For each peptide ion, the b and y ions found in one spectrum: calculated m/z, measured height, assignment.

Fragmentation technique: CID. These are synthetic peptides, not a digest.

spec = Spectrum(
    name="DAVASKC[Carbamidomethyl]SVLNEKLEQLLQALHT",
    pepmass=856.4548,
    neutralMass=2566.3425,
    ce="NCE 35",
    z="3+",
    masses=[257.124, 285.156, 286.140, 357.177, 370.208, 398.240, 410.187, 441.246, 444.209, 462.269, 516.263, 569.304, 572.304, 573.285, 583.332, 637.806, 647.380, 682.388, 711.901, 732.334, 758.395, 768.923, 795.472, 819.367, 822.917, 825.465, 874.999, 886.946, 918.435, 918.515, 923.531, 943.488, 998.530, 1000.030, 1031.519, 1052.573, 1064.059, 1099.578, 1106.094, 1141.612, 1145.562, 1156.120, 1165.658, 1224.649, 1274.604, 1293.753, 1402.699, 1422.795, 1515.784, 1536.838, 1644.826, 1649.922, 1996.053],
    heights=[9, 1, 12, 9, 5, 1, 1, 24, 11, 4, 1, 25, 11, 5, 4, 8, 13, 36, 4, 18, 37, 21, 40, 35, 74, 53, 8, 12, 47, 47, 25, 50, 71, 39, 37, 32, 47, 35, 46, 67, 13, 100, 35, 6, 20, 10, 3, 2, 3, 1, 3, 2, 1],
    label=["y2", "y5++", "b3", "b4", "y3", "y7++", "b8++", "y4", "b5", "y8++", "b10++", "y5", "b6", "b11++", "y10++", "b12++", "y11++", "y6", "y12++", "b7", "b14++", "y13++", "y7", "b8", "b15++", "y14++", "y15++", "b16++", "b9", "y16++", "y8", "b17++", "y17++", "b18++", "b10", "y9", "b19++", "b20++", "y19++", "y20++", "b11", "b21++", "y10", "b22++", "b12", "y11", "b13", "y12", "b14", "y13", "b15", "y14", "y17"]
)

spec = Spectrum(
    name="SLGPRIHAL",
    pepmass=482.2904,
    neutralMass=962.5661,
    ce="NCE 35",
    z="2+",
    masses=[201.123, 203.139, 227.145, 256.153, 258.145, 305.195, 340.198, 353.722, 355.198, 381.224, 382.232, 416.743, 438.774, 453.282, 511.299, 609.383, 624.383, 706.436, 761.442, 763.457, 832.479, 876.541],
    heights=[5, 7, 1, 1, 1, 1, 4, 4, 1, 38, 28, 100, 5, 5, 3, 3, 5, 3, 17, 19, 6, 1],
    label=["b2", "y2", "y4++", "b5++", "b3", "y5++", "y3", "y6++", "b4", "b7++", "y7++", "b8++", "y8++", "y4", "b5", "y5", "b6", "y6", "b7", "y7", "b8", "y8"]
)

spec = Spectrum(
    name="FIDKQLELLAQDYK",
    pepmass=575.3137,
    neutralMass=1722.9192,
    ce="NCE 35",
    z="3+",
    masses=[213.105, 261.160, 277.134, 310.176, 312.653, 369.195, 373.216, 376.187, 425.203, 425.737, 437.737, 490.258, 494.279, 504.282, 550.821, 553.262, 586.340, 610.830, 624.299, 650.369, 707.882, 732.391, 737.383, 745.424, 788.933, 789.414, 850.467, 874.467, 979.509, 987.551, 1092.594, 1100.635, 1171.672, 1220.652, 1414.758],
    heights=[2, 8, 1, 10, 3, 13, 3, 2, 21, 21, 15, 15, 65, 5, 99, 46, 10, 3, 100, 9, 13, 63, 41, 8, 3, 16, 17, 24, 1, 30, 1, 3, 1, 1, 1],
    label=["y3++", "b2", "y4++", "y2", "y5++", "y6++", "b6++", "b3", "y3", "y7++", "b7++", "y8++", "b8++", "b4", "b9++", "y4", "b10++", "y10++", "y5", "b11++", "b12++", "y12++", "y6", "b6", "y13++", "b13++", "y7", "b7", "y8", "b8", "y9", "b9", "b10", "y10", "b12"]
)

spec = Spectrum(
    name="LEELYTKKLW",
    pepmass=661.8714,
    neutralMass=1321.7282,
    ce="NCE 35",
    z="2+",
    masses=[205.097, 243.134, 318.181, 338.213, 372.177, 419.745, 439.237, 446.276, 476.287, 485.261, 503.284, 540.808, 559.826, 574.371, 605.329, 648.324, 675.419, 749.372, 838.482, 877.467, 951.566, 1005.562, 1080.609, 1118.646, 1209.651],
    heights=[17, 45, 36, 2, 45, 4, 16, 29, 17, 18, 7, 96, 100, 25, 30, 9, 35, 8, 69, 17, 32, 48, 27, 36, 1],
    label=["y1", "b2", "y2", "y5++", "b3", "y6++", "b7++", "y3", "y7++", "b4", "b8++", "y8++", "b9++", "y4", "y9++", "b5", "y5", "b6", "y6", "b7", "y7", "b8", "y8", "b9", "y9"]
)

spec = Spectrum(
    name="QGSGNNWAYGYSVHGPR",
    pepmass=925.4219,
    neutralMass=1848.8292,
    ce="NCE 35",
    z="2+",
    masses=[272.172, 329.193, 330.141, 436.722, 444.184, 466.252, 518.254, 558.227, 565.320, 646.812, 652.353, 703.834, 744.306, 760.855, 761.329, 789.366, 815.343, 815.416, 832.882, 838.366, 861.393, 872.437, 978.406, 1035.428, 1035.501, 1106.538, 1198.491, 1285.523, 1292.617, 1384.592, 1406.660, 1520.703, 1521.651, 1577.724, 1578.672, 1664.756, 1675.725, 1721.778],
    heights=[3, 28, 3, 1, 1, 31, 1, 2, 13, 3, 54, 9, 4, 6, 7, 8, 23, 23, 13, 3, 20, 100, 5, 78, 78, 59, 5, 2, 20, 3, 7, 1, 12, 1, 3, 1, 1, 1],
    label=["y2", "y3", "b4", "y8++", "b5", "y4", "y9++", "b6", "y5", "y11++", "y6", "y12++", "b7", "y13++", "b14++", "y14++", "b8", "y7", "y15++", "b16++", "y16++", "y8", "b9", "b10", "y9", "y10", "b11", "b12", "y11", "b13", "y12", "y13", "b14", "y14", "b15", "y15", "b16", "y16"]
)

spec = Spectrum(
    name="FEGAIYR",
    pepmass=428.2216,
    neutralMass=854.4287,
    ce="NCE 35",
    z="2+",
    masses=[175.119, 277.118, 290.166, 334.140, 338.182, 354.687, 405.177, 451.266, 518.261, 522.303, 579.325, 681.324, 708.367],
    heights=[1, 44, 1, 4, 6, 1, 5, 11, 2, 4, 100, 1, 5],
    label=["y1", "b2", "y5++", "b3", "y2", "y6++", "b4", "y3", "b5", "y4", "y5", "b6", "y6"]
)